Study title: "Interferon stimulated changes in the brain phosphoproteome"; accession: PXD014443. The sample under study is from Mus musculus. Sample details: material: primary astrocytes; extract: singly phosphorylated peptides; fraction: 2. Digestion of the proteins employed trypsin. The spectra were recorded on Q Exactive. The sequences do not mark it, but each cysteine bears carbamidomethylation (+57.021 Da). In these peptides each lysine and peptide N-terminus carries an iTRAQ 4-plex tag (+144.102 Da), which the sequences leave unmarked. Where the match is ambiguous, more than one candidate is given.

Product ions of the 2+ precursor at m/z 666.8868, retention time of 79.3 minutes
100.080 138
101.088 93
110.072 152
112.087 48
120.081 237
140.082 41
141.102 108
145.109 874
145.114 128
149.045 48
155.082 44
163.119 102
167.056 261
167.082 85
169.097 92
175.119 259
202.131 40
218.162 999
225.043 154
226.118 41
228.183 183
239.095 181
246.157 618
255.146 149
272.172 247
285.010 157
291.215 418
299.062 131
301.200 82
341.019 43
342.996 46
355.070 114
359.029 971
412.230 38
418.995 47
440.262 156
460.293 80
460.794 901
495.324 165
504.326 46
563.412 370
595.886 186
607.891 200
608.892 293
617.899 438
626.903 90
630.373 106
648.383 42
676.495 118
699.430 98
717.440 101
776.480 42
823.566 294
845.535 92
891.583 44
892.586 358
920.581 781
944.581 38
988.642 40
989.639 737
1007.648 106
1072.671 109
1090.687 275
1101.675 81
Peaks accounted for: 120.081 (immonium F), 145.109 (cleaved tag), 218.162 (a1), 246.157 (b1), 291.215 (y1), 412.230 (b3-H3PO4), 495.324 (y6-H3PO4^2+), 563.412 (y2), 617.899 (precursor-H3PO4^2+), 676.495 (y3), 823.566 (y4), 892.586 (y5-H3PO4), 944.581 (b6-H3PO4), 989.639 (y6-H3PO4)
Peptide call: TPS(+79.97)FLKK (very strong, 98%)
Modified residues: phosphorylation on S3
Precursor error: +0.8 ppm
Share of listed intensity explained: 41%
Backbone bonds with an ion: 5 of 6
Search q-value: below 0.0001
Order not fixed by the main ion series: P2-S3